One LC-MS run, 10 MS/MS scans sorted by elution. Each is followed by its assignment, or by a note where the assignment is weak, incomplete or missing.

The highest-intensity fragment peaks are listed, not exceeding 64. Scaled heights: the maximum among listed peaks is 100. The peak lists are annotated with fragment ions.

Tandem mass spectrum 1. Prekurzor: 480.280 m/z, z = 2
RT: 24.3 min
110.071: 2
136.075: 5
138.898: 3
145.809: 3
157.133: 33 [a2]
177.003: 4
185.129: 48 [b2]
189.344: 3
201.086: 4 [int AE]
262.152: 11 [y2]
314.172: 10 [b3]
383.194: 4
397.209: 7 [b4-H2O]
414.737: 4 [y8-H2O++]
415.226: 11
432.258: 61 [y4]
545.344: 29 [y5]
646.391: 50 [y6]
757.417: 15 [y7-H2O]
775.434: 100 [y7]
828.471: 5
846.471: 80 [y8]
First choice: IAETIGISR (99%)

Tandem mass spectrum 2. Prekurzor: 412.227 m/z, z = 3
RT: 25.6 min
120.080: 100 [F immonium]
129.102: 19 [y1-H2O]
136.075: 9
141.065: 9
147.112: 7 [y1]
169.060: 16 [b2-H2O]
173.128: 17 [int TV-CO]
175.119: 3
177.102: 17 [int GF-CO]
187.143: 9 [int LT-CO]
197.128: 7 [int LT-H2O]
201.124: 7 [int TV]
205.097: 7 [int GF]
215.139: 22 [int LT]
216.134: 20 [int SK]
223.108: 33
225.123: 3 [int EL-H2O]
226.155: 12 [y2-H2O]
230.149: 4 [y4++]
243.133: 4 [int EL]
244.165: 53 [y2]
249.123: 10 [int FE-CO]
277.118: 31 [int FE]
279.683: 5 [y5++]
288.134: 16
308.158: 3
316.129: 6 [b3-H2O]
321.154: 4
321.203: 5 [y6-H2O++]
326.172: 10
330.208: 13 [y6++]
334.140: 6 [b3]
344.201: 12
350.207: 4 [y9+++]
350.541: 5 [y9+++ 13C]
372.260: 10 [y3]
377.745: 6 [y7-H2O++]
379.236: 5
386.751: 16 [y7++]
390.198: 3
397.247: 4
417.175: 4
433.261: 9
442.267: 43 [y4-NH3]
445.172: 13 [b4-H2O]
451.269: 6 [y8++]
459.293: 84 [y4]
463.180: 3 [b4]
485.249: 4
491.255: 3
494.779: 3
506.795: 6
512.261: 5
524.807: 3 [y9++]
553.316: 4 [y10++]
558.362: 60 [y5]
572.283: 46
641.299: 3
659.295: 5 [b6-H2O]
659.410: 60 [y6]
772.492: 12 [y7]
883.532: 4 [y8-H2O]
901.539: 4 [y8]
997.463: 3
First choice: EGFELTVSKPK (99%)

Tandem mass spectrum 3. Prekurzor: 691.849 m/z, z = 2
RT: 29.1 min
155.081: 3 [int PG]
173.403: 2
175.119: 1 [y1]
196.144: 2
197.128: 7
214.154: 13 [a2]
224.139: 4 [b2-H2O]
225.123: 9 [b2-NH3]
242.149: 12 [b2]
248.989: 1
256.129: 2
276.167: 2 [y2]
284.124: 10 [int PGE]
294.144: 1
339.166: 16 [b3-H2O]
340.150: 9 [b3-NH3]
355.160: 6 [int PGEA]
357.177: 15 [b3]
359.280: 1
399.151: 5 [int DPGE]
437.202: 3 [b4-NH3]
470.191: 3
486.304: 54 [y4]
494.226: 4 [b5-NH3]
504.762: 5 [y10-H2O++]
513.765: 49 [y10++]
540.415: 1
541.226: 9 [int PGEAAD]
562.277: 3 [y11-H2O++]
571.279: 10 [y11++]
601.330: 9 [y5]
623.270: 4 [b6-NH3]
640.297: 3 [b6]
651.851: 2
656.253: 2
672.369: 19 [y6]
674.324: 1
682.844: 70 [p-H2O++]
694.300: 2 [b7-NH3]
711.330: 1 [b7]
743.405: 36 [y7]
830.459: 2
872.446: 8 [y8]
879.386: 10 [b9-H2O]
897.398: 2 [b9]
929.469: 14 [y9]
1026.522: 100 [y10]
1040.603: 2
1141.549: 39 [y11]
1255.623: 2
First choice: QLDPGEAADPLTR (99%)

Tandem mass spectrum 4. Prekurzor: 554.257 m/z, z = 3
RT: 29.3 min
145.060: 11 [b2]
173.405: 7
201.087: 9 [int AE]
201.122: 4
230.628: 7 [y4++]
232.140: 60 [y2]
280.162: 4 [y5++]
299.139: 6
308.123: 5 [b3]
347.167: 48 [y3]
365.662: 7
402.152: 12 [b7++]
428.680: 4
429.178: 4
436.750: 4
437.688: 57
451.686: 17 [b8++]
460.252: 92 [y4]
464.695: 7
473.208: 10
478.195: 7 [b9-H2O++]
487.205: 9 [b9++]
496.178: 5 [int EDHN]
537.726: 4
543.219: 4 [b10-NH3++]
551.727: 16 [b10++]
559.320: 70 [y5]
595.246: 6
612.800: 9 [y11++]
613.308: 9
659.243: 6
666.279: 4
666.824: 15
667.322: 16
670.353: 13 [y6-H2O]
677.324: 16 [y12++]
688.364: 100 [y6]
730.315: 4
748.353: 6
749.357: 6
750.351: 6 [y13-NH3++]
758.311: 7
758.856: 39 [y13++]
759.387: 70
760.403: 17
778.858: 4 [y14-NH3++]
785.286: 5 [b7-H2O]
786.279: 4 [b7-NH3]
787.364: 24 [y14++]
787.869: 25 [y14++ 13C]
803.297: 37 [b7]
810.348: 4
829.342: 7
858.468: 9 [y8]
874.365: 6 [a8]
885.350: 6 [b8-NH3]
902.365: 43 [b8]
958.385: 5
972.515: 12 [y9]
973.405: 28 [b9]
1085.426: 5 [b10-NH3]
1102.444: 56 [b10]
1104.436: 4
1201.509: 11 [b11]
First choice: SGYEDHNVAEVLDGR (99%)

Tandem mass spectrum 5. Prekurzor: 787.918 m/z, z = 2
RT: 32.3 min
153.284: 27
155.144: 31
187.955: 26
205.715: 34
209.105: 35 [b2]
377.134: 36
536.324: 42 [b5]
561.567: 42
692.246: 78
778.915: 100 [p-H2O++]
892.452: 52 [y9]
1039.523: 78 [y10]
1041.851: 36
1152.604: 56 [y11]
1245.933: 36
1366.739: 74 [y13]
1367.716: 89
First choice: HATLLFSGTAQSSVR (90%)

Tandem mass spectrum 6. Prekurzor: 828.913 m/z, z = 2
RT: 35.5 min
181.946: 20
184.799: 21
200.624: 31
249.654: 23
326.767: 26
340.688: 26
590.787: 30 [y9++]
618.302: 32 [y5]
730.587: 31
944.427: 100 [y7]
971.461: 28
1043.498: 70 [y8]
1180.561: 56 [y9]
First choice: SYLLHVYYPSMQR (90%)

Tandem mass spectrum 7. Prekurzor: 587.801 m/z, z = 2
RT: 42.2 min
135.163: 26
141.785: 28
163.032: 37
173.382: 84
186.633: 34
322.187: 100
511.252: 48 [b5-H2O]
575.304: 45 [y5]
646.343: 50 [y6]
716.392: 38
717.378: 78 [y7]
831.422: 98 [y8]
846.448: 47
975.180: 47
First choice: ETLNAAEGELK (90%)

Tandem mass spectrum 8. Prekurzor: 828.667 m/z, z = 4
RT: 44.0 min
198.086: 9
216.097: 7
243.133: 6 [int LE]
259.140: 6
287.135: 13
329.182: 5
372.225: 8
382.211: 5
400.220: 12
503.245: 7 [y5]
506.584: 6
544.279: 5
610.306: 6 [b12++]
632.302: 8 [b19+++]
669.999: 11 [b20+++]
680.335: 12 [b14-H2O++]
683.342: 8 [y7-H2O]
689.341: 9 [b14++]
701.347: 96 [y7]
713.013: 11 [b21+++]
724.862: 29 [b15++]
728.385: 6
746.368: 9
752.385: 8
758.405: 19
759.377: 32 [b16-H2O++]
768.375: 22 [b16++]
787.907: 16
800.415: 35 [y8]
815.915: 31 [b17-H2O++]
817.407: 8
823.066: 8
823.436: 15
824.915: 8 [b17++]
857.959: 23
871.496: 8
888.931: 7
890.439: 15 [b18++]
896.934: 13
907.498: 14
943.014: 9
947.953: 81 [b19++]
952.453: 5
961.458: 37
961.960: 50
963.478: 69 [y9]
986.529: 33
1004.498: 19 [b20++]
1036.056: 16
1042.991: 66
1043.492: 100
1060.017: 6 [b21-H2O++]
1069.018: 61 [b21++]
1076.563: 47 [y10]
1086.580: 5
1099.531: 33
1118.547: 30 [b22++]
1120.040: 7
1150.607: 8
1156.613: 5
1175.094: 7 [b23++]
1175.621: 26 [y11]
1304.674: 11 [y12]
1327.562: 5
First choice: VLSSHEAHSSIASAASLMDLEVIYVPTGPDSK (90%)

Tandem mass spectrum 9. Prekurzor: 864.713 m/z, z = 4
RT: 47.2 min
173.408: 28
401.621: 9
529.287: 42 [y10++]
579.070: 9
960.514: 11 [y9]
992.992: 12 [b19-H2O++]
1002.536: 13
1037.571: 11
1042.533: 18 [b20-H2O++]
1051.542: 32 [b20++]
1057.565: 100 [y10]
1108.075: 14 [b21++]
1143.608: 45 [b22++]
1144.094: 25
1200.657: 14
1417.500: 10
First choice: SHDATVSQVALAWVLAHESVIAIPGASSIEQLR (60%)

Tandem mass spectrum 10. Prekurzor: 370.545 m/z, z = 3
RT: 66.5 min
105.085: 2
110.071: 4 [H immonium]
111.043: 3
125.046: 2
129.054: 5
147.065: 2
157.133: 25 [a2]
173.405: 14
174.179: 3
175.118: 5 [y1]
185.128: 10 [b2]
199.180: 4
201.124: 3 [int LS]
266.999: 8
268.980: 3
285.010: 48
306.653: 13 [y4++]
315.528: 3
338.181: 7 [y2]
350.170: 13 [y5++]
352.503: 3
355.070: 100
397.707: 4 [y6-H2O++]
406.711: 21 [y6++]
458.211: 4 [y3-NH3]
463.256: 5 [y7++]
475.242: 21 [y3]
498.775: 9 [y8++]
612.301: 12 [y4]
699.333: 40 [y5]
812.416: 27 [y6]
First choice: LAILSHHYR (99%)

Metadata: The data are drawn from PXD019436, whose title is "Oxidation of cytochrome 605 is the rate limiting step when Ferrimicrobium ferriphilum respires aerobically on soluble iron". The sample originates from Ferrimicrobium acidiphilum DSM 19497. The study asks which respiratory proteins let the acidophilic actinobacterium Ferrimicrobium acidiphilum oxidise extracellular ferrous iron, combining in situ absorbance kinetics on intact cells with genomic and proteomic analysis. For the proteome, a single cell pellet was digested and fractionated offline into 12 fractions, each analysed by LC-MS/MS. Cells lysed in 1% SDS with sonication, reduced with TCEP, alkylated with iodoacetamide, chloroform-methanol precipitated, trypsin digested, SepPak cleaned, basic reverse phase fractionated into 12 fractions; nano C18 LC on Orbitrap Fusion, DDA HCD. Sample conditions: strain: DSM 19497; material: cells. Protease used: trypsin. Mass spectrometer: Orbitrap Fusion. Fragmentation method: HCD.